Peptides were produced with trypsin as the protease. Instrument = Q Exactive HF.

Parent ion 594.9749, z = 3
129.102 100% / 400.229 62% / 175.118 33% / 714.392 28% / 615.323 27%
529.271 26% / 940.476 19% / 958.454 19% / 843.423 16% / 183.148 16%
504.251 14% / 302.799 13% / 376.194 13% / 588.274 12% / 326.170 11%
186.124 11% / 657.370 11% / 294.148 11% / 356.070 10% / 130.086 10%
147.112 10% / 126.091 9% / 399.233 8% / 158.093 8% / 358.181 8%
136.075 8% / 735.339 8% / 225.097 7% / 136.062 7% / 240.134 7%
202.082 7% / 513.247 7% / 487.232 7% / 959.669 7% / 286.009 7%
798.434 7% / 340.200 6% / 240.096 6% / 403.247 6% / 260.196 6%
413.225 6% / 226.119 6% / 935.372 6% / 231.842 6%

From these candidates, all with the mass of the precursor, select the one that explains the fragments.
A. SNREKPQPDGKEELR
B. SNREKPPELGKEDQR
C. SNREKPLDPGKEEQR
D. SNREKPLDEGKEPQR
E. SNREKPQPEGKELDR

D, that is, SNREKPLDEGKEPQR.

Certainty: near certain, 99%
What each peak is: 175.118 = y(1), 400.229 = y(3), 529.271 = y(4), 657.370 = y(5), 714.392 = y(6), 843.423 = y(7), 958.454 = y(8), 202.082 = b(2), 358.181 = b(3), 487.232 = b(4), 615.323 = b(5), 413.225 = b(7)²⁺, 940.476 = b(8), 158.093 = y(1)-NH3, 186.124 = int GK, 226.119 = int PQ, 326.170 = int PLD